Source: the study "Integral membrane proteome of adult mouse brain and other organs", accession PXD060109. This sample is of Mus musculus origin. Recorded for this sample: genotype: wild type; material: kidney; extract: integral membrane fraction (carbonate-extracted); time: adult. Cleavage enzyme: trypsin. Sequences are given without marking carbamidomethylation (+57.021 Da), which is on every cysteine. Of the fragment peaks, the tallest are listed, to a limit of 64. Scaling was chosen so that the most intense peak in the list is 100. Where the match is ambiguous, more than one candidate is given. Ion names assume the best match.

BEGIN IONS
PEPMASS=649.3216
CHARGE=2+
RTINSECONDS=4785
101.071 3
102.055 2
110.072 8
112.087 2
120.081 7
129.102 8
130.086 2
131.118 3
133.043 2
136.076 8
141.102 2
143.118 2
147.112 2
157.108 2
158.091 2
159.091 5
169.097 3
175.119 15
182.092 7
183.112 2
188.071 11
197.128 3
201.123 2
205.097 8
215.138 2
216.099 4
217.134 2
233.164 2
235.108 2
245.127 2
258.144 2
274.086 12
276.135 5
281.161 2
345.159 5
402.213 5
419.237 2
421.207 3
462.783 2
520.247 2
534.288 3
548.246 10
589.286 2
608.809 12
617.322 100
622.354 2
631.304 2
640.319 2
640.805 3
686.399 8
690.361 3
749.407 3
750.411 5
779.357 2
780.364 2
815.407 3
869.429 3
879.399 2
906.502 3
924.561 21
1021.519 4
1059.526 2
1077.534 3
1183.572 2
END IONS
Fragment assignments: 102.055 is imm E | 112.087 is imm R-NH3 | 120.081 is imm F | 157.108 is y(1)-H2O | 158.091 is y(1)-NH3 | 175.119 is y(1) | 402.213 is y(3)-NH3 | 419.237 is y(3) | 548.246 is b(4) | 617.322 is precursor-CH4SO^2 | 640.319 is precursor-H2O^2 | 640.805 is precursor-NH3^2 | 686.399 is y(6)-CH4SO | 750.411 is y(6) | 815.407 is b(7)-CH4SO | 879.399 is b(7) | 1059.526 is b(9)-CH4SO | 1077.534 is y(9)-CH4SO
Proposed peptide: RFEDM(ox)IAPFR
Reliability: probable
Modifications: oxidation on M5
Chemical formula: C58H88N16O16S
Precursor mass error: +0.1 ppm
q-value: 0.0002
Source protein: Solute carrier family 12 member 3 (Slc12a3, P59158)
Residues: 891-900
Taxon: Mus musculus
Measured neutral mass: 1296.629 Da
Residues the ladder does not order: R1-D4, M5-A7, P8-F9